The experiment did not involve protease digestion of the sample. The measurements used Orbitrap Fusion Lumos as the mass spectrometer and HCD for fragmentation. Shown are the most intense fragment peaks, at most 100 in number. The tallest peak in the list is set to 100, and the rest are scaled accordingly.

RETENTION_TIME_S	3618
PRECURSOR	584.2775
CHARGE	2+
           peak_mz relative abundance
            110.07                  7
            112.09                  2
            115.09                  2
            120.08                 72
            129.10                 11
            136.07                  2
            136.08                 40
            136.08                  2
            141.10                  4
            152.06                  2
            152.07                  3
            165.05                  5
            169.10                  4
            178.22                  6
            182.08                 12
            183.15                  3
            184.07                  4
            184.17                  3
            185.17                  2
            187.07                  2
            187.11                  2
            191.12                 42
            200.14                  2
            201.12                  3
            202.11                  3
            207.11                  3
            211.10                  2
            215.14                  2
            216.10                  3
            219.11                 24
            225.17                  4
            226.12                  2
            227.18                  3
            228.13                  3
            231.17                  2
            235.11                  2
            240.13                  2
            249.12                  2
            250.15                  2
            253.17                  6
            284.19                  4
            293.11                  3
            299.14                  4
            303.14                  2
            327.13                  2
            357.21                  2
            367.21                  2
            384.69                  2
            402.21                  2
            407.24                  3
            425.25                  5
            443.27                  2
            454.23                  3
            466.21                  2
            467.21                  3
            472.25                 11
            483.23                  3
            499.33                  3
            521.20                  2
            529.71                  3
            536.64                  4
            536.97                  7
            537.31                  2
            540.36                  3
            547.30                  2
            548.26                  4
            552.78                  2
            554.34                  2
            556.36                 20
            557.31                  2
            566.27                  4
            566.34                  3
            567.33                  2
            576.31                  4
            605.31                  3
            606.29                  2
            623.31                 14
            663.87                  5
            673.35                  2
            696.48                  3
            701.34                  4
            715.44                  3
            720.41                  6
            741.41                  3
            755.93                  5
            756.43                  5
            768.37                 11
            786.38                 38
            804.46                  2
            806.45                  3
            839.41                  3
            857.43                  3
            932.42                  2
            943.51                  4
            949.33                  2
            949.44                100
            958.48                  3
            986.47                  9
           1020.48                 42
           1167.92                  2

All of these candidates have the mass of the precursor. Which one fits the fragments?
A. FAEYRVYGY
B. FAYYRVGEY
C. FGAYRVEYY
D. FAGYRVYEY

B, sequence FAYYRVGEY.

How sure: 0.99
Fragment annotation: 182.08 y1, 467.21 y4, 623.31 y5, 786.38 y6, 949.44 y7, 1020.48 y8, 219.11 b2, 701.34 b5, 857.43 b7, 986.47 b8, 293.11 y2-H2O, 605.31 y5-H2O, 606.29 y5-NH3, 768.37 y6-H2O, 384.69 y6-H2O(2+), 932.42 y7-NH3, 191.12 a2, 673.35 a5, 958.48 a8, 187.07 int GE, 207.11 int AY-CO, 235.11 int AY, 299.14 int YY-CO, 327.13 int YY, 483.23 int YYR, 112.09 R-NH3 immonium, 120.08 F immonium, 136.08 Y immonium